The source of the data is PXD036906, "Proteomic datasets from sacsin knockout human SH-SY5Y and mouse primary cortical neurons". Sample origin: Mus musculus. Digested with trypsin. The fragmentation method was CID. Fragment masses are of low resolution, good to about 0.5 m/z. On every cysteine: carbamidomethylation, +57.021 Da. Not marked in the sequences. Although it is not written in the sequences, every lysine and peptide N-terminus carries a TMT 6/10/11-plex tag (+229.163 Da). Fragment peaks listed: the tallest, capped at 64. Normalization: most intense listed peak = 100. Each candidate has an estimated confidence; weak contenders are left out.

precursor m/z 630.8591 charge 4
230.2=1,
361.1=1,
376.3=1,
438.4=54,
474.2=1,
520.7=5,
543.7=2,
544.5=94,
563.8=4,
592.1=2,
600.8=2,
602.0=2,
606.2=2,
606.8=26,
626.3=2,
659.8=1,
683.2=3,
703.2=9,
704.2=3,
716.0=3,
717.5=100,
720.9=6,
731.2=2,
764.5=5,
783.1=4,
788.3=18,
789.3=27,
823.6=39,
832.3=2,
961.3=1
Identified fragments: 376.3 (y1) | 438.4 (y4 2+) | 544.5 (y6 2+) | 520.7 (y8 3+) | 563.8 (y9 3+) | 606.8 (y10 3+) | 683.2 (y13 3+) | 720.9 (y14 3+) | 703.2 (b5) | 717.5 (b9 2+) | 823.6 (b11 2+) | 716.0 (b14 3+) | 626.3 (p-H2O 4+) | 704.2 (b5 isotope)
Candidates, best first:
* MLGGDEEKDPDAAKK (near certain)
Modifications: only the fixed ones
Chemical formula: C98[13C]16H190N22[15N]4O34S
Precursor error: -0.1 ppm
Bond coverage: 8 of 14
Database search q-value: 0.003
Protein's organism: Mus musculus
Precursor neutral mass: 2519.407 Da
Order not fixed by the main ion series: G3-D5, K8-D9, P10-D11, A12-K14